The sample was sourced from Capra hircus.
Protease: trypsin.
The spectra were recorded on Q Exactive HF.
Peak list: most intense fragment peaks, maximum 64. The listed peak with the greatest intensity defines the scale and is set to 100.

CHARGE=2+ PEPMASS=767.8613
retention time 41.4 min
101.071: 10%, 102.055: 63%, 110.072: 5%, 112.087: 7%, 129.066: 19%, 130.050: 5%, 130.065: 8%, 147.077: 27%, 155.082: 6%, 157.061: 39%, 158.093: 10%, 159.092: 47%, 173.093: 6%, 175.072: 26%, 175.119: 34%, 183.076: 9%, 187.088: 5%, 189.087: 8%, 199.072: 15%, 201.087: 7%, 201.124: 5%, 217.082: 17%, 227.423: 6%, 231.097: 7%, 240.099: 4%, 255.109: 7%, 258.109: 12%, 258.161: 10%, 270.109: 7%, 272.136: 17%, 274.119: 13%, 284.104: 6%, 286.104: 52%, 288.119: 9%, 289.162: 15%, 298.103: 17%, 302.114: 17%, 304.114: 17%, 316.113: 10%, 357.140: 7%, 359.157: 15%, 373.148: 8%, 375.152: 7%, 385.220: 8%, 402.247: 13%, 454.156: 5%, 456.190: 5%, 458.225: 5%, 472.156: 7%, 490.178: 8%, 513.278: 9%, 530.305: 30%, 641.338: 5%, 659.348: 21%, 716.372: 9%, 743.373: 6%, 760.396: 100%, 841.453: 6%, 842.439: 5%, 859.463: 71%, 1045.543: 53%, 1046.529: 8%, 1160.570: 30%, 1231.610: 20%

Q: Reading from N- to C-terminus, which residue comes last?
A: R = arginine.

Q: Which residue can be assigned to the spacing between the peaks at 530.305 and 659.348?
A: The observed gap, 129.043, agrees with the residue mass of glutamate (E), 129.043.

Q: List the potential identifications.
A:
- SSEADWVTEQLNR	99%

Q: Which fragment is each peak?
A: 101.071 immonium Q, 102.055 immonium E, 112.087 immonium R-NH3, 147.077 a2, 157.061 b2-H2O, 158.093 y1-NH3, 159.092 immonium W, 173.093 internal-EA-CO, 175.072 b2, 175.119 y1, 183.076 internal-EA-H2O, 189.087 internal-SE-CO, 199.072 internal-SE-H2O, 201.087 internal-EA, 201.124 internal-VT, 217.082 internal-SE, 231.097 internal-TE, 240.099 internal-EQ-H2O, 258.109 internal-EQ, 270.109 internal-SEA-H2O, 272.136 y2-NH3, 274.119 internal-DW-CO, 286.104 b3-H2O, 288.119 internal-SEA, 289.162 y2, 298.103 internal-EAD-H2O, 302.114 internal-DW, 304.114 b3, 316.113 internal-EAD, 357.140 b4-H2O, 359.157 internal-TEQ, 375.152 b4, 385.220 y3-NH3, 402.247 y3, 458.225 internal-VTEQ, 490.178 b5, 513.278 y4-NH3, 530.305 y4, 641.338 y5-H2O, 659.348 y5, 743.373 y6-NH3, 760.396 y6, 841.453 y7-H2O, 842.439 y7-NH3, 859.463 y7, 1045.543 y8, 1160.570 y9, 1231.610 y10

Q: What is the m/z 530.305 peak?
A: Ion y4 is the peak at m/z 530.305: the last 4 residues (QLNR), charge 1+.

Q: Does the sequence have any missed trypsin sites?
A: Missed sites: 0.

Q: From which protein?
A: Complement factor B (A0A8C2S4V6), residues 357 to 369; number of other genes with the same peptide: 2.

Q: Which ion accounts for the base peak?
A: m/z 760.396 is labelled y6, which refers to the last 6 residues (TEQLNR), charge 1+.